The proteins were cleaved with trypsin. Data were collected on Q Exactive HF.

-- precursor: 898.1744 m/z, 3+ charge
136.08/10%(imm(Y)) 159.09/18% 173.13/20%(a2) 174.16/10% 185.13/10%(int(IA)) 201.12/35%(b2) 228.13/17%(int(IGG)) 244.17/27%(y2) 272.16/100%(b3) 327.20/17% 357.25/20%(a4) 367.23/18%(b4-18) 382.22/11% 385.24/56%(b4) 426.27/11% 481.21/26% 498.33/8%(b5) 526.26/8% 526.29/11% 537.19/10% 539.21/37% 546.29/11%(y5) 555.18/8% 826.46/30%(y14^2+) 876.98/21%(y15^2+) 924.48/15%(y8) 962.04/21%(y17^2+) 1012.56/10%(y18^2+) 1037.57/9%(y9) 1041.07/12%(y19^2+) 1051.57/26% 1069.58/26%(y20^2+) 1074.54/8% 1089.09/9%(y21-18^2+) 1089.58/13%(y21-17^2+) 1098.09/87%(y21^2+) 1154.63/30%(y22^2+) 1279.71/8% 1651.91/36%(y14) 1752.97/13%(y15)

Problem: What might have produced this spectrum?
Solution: SIALIGGGTGITPLYQLLHQITSNPK (confident)

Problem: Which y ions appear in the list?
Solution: y2, y5, y8, y9, y14, y15, y17, y18, y19, y20, y21 and y22.

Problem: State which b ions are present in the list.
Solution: b2, b3, b4 and b5.

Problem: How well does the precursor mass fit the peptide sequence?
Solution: m/z (calc) = 898.1726; error = +2.0 ppm.

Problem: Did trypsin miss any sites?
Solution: No missed cleavages.